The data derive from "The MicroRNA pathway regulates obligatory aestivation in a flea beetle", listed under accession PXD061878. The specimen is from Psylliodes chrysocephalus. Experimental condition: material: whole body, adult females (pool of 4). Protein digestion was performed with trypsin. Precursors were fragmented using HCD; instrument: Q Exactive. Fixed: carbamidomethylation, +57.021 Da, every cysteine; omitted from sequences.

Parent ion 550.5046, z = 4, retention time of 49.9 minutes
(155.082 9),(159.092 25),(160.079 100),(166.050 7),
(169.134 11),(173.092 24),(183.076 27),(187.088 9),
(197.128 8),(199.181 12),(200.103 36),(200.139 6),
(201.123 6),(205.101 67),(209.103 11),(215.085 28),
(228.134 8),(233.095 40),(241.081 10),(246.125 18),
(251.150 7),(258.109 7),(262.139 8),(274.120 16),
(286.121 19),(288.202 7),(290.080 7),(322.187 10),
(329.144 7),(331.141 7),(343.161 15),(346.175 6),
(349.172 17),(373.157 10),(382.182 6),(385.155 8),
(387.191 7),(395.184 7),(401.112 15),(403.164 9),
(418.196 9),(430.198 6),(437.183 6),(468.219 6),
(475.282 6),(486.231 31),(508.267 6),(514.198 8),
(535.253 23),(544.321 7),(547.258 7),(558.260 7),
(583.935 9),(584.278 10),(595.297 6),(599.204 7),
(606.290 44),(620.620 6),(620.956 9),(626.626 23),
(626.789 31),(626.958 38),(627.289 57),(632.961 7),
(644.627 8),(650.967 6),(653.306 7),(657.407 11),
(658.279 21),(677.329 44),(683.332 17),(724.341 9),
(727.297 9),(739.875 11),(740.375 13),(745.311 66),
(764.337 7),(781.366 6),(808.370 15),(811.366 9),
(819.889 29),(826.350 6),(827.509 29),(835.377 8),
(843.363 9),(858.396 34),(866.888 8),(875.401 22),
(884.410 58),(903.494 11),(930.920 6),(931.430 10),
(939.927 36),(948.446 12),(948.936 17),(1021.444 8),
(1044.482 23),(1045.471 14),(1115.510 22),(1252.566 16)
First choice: MTAQECLIHAWLSGDHSDK - 99%
Formula: C93H143N27O31S2
Theoretical neutral mass: 2197.9885 Da
Cleavages seen: 15 of 18
Protein: non-specific serine/threonine protein kinase (PSYICH_LOCUS4557, A0A9P0CR31)
Residues: 8188-8206
Organism: Psylliodes chrysocephalus
Order taken from the database: M1-T2, G14-D15, D18-K19
Fragment assignments:
* 155.082 = int. TA-H2O
* 159.092 = imm(W)
* 173.092 = int. TA
* 200.103 = int. AQ
* 201.123 = int. LS
* 205.101 = a2
* 209.103 = int. HA
* 215.085 = b2-H2O
* 233.095 = b2
* 246.125 = int. CL-CO
* 251.150 = int. IH
* 258.109 = int. QE
* 262.139 = y2
* 274.120 = int. CL
* 286.121 = b3-H2O
* 290.080 = int. EC
* 322.187 = int. IHA
* 329.144 = int. AQE
* 349.172 = y3
* 373.157 = y7^2
* 385.155 = int. ECL-H2O
* 395.184 = int. HAW
* 403.164 = int. ECL
* 418.196 = y11^3
* 468.219 = y4-H2O
* 486.231 = y4
* 508.267 = int. IHAW
* 558.260 = y10^2
* 626.789 = y11^2
* 658.279 = y6
* 683.332 = y12^2
* 727.297 = y7-H2O
* 739.875 = y13^2
* 740.375 = y13^2 isotope
* 745.311 = y7
* 819.889 = y14^2
* 858.396 = y8
* 875.401 = y15-H2O^2
* 884.410 = y15^2
* 939.927 = y16-NH3^2
* 948.446 = y16^2
* 1044.482 = y9
* 1115.510 = y10
* 1252.566 = y11